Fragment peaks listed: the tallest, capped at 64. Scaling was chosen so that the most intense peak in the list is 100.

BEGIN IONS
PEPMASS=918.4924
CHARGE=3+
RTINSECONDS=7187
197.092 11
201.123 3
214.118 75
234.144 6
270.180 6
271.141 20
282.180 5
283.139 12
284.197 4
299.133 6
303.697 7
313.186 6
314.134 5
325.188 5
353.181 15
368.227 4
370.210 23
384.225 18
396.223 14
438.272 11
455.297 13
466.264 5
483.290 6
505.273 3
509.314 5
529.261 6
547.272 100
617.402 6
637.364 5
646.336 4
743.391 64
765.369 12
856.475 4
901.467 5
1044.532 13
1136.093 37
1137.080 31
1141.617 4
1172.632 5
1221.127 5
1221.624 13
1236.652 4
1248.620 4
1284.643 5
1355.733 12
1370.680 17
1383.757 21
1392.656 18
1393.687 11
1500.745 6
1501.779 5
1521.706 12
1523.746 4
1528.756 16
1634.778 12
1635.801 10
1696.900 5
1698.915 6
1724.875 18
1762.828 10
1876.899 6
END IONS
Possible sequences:
1. VNVGLPANLLQIEPTQGMIPVPSESK with a sodium ion in place of a proton (+21.982 Da); the site is not settled, probability 90%
Fragment assignments: 547.272 [y5], 214.118 [b2], 743.391 [y7], 1136.093 [y21 2+], 370.210 [b4], 1383.757 [b13], 271.141 [internal NVG], 384.225 [internal NVGL], 1370.680 [y13], 353.181 [b4-NH3], 396.223 [internal LPAN], 455.297 [a5], 1044.532 [y10], 1221.624 [y23 2+ isotope], 1634.778 [y15], 1521.706 [y14], 283.139 [internal PAN], 197.092 [b2-NH3], 529.261 [y5-H2O], 313.186 [b3], 483.290 [b5], 234.144 [y2], 270.180 [internal VGL], 466.264 [b5-NH3], 314.134 [internal PSE], 282.180 [internal LPA], 1221.127 [y23 2+], 637.364 [internal PANLLQ], 856.475 [y8], 646.336 [y6]

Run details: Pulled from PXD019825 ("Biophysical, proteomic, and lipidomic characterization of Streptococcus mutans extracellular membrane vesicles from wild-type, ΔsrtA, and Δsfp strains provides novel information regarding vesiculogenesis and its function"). The sample comes from Streptococcus mutans serotype C. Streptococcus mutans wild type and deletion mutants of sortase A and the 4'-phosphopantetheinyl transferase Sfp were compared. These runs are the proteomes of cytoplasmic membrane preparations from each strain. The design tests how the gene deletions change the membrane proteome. The sample: material: cytoplasmic membrane; medium: Terleckyj defined medium; genotype: sfp deletion. The digest was prepared with trypsin. Note that the instrument was Q Exactive HF.